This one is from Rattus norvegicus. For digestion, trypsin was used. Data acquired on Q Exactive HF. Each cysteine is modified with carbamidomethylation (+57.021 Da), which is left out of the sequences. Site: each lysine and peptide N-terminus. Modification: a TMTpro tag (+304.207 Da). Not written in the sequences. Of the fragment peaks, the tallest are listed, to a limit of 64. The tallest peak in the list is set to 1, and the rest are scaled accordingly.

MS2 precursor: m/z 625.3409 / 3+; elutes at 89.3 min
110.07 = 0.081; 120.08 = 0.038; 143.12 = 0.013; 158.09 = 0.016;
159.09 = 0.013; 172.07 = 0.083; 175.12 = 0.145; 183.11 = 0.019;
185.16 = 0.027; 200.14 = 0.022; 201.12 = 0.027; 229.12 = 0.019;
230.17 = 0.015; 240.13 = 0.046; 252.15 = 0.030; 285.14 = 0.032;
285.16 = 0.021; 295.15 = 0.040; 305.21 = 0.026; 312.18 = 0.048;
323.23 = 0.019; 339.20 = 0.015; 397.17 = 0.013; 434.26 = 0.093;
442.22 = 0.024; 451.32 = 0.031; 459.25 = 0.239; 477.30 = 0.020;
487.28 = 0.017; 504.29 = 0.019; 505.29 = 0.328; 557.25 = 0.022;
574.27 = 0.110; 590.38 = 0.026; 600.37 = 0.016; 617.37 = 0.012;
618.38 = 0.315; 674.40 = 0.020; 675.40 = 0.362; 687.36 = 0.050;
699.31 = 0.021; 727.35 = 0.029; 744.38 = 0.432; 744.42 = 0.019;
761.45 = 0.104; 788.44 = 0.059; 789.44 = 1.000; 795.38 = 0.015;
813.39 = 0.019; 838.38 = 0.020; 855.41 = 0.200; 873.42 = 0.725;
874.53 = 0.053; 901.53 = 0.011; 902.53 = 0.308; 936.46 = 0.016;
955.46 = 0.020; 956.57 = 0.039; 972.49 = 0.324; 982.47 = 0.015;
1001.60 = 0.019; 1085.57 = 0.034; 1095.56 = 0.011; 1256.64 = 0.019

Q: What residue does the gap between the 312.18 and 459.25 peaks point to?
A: Difference 147.07, in line with phenylalanine (F) (residue mass 147.07).

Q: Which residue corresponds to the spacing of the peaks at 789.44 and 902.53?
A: The residue matching the gap of 113.09 is leucine or isoleucine (L/I), residue mass 113.08.

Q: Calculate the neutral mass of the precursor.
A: Applying (m/z − 1.00728) × 3 yields 1873.001 Da.

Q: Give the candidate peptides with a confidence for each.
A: EALGNLVEGLDFHR
Certainty: secure, 99%

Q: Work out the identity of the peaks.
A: 110.07 (imm(H)) | 120.08 (imm(F)) | 158.09 (y1-NH3) | 172.07 (GN internal) | 175.12 (y1) | 201.12 (VE-CO internal) | 229.12 (VE internal) | 285.14 (FH internal) | 285.16 (LGN internal) | 295.15 (y2-NH3) | 305.21 (intact tag) | 312.18 (y2) | 434.26 (b1) | 442.22 (y3-NH3) | 459.25 (y3) | 477.30 (a2) | 487.28 (b2-H2O) | 505.29 (b2) | 557.25 (y4-NH3) | 574.27 (y4) | 590.38 (a3) | 600.37 (b3-H2O) | 618.38 (b3) | 675.40 (b4) | 687.36 (y5) | 727.35 (y6-NH3) | 744.38 (y6) | 761.45 (a5) | 789.44 (b5) | 855.41 (y7-H2O) | 873.42 (y7) | 874.53 (a6) | 902.53 (b6) | 955.46 (y8-NH3) | 972.49 (y8) | 1001.60 (b7) | 1085.57 (y9) | 1256.64 (y11)

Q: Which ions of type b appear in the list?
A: b1, b2, b3, b4, b5, b6 and b7.

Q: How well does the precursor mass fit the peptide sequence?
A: The m/z calculates to 625.3412, so the error is -0.5 ppm.

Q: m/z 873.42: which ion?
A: The ion at m/z 873.42 is y7, corresponding to the last 7 residues (EGLDFHR), charge 1+.